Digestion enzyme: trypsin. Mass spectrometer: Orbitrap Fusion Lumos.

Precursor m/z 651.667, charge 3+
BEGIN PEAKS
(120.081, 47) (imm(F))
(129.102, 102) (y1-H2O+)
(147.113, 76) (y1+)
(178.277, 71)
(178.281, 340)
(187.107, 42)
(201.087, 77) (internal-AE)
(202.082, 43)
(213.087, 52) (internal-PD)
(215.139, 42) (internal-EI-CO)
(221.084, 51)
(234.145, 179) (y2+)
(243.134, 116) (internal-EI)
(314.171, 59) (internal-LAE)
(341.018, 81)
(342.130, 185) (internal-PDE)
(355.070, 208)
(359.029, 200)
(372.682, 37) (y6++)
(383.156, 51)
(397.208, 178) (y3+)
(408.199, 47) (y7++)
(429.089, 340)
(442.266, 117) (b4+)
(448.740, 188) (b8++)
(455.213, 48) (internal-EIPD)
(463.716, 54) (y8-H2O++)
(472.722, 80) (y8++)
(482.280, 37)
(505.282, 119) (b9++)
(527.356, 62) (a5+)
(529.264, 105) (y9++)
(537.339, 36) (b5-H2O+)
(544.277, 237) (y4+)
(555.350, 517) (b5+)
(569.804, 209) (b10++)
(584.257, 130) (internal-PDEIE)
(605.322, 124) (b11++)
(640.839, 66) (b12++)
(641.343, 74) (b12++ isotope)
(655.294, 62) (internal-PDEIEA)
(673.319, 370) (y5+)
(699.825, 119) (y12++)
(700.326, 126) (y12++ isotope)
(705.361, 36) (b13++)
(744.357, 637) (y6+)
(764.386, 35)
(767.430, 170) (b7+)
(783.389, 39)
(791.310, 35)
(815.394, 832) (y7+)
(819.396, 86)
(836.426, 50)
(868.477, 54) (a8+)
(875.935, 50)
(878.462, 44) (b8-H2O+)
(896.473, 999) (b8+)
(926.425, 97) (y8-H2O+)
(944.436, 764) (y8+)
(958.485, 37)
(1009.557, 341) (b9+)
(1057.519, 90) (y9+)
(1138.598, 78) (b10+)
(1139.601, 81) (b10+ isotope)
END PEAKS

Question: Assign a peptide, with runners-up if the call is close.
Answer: KLAEIPDEIEAAEFYSK
Conf.: 99%
Also possible: none found

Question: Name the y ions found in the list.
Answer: y1, y2, y3, y4, y5, y6, y7, y8, y9 and y12.

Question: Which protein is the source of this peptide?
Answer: Regulatory protein RapK (rapK, O34930), residues 123 to 139.